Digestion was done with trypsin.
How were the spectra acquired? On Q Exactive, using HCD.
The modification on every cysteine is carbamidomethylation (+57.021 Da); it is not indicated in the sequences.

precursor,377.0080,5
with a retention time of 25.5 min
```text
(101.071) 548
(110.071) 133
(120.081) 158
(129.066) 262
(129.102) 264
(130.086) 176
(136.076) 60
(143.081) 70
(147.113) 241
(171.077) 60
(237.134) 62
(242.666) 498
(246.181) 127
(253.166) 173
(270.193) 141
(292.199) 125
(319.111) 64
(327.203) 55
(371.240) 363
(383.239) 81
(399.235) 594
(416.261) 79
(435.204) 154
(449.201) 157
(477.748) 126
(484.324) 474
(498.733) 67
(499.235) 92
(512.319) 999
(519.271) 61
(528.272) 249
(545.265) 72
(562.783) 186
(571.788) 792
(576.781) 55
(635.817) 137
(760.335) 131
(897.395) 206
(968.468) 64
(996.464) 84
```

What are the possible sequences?
LREIVGASTNWRDHVK
Est. probability: 99%

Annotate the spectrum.
b4 512.319; y9 2+ 571.788; b3 399.235; int. GA-CO 101.071; a4 484.324; a3 371.240; y1-H2O 129.102; int. GA 129.066; y8 2+ 528.272; y1 147.113; y9-H2O 2+ 562.783; y1-NH3 130.086; b2-NH3 253.166; b2 270.193; y11 2+ 635.817; H immonium 110.071; y2 246.181; y7 2+ 477.748; y3 383.239; int. HV 237.134; y8-H2O 2+ 519.271

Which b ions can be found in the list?
b2, b3 and b4.

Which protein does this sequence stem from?
Acyl-coenzyme A thioesterase 9, mitochondrial (ACOT9, Q9Y305), residues 44 to 59.

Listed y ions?
y1, y2, y3, y7, y8, y9 and y11.